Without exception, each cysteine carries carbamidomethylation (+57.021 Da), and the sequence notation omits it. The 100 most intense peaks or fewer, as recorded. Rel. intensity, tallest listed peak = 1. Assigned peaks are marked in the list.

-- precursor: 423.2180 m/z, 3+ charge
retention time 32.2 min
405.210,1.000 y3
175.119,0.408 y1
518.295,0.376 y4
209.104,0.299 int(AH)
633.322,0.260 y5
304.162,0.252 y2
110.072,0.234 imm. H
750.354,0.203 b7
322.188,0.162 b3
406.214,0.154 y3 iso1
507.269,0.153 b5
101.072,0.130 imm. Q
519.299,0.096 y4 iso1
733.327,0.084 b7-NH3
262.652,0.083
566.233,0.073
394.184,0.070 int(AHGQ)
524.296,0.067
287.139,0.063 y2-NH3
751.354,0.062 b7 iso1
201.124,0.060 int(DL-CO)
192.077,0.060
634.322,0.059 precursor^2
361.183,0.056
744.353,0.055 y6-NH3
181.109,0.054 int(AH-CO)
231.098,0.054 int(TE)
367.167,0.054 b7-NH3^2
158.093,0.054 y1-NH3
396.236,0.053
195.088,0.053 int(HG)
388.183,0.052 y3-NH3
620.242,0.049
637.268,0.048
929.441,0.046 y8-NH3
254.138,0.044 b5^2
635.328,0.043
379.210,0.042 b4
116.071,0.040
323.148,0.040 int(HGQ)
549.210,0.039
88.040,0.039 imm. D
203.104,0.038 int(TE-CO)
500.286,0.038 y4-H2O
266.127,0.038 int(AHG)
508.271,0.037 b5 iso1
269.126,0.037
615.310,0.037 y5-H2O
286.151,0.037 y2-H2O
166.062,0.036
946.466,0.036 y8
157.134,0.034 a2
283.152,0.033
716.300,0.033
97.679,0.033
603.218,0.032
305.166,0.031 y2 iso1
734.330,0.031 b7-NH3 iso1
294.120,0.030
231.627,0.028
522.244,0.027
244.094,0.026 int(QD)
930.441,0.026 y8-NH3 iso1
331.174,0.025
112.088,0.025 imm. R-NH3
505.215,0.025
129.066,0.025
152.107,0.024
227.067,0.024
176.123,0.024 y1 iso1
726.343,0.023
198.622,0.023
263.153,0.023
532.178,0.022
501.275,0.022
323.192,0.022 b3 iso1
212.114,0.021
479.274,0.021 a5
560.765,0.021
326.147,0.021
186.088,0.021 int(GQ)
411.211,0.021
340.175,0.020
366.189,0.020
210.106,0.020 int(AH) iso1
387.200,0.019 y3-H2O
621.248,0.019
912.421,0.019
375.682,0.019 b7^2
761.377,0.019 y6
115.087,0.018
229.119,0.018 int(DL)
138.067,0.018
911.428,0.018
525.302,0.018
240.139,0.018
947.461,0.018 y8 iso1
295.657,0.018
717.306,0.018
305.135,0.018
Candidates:
#1 IAHGQQDLTER, probability 99%
Theoretical neutral mass: 1266.6317 Da
Precursor error: +0.4 ppm
Explained intensity: 79%
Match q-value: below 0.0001
Source protein: Uncharacterized protein (LtaPh_2719700, A0A640KKQ5)
Measured neutral mass: 1266.632 Da

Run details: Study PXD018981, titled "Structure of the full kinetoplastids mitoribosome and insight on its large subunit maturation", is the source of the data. Species in the dataset: Leishmania tarentolae and Trypanosoma cruzi cruzi. Cleaved with trypsin. Instrument used: Q Exactive. Fragmentation used: HCD.